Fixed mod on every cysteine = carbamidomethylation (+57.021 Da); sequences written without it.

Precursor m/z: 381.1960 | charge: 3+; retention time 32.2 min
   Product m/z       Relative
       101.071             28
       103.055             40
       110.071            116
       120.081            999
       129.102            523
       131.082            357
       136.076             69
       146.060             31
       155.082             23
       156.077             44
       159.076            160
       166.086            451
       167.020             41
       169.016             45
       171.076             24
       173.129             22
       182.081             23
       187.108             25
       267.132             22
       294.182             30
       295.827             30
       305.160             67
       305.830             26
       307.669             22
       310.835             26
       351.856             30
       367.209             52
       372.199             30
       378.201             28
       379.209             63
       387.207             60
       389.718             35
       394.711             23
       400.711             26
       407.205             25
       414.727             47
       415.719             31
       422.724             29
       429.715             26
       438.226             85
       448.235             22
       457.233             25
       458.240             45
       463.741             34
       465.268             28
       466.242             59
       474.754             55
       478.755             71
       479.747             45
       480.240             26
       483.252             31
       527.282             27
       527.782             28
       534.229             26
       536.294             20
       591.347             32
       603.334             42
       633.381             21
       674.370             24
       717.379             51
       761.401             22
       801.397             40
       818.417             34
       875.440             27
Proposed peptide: SAGKRGGFNTF
Estimated confidence: 99%
Mods: none; Chemical formula: C50H76N16O15; Mass error: -1.3 ppm; Explained intensity: 51%; Cleavages seen: 7 of 10; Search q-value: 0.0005; Species: Homo sapiens; Neutral mass: 1140.566 Da
Explained peaks: imm. F 120.081; y1 166.086; a2 131.082; b2 159.076; b9^2 438.226; b10-18^2 479.747; y8^2 463.741; y9-18^2 483.252; b8-18^2 372.199; y10^2 527.782; b9 875.440; b9-17^2 429.715; b10-17^2 480.240; y2 267.132; b8 761.401; b7^2 307.669

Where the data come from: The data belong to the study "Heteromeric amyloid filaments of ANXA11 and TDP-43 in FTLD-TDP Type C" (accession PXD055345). Species sampled: Homo sapiens. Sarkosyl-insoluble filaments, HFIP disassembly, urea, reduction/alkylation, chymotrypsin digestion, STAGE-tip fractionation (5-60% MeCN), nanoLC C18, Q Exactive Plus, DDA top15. Sample details: material: prefrontal cortex, sarkosyl-insoluble filament extract; clinical group: FTLD-TDP type C; extract: sarkosyl-insoluble, chymotrypsin digest; fraction: 4. Enzyme: chymotrypsin. How were the spectra acquired? On Q Exactive Plus, using HCD.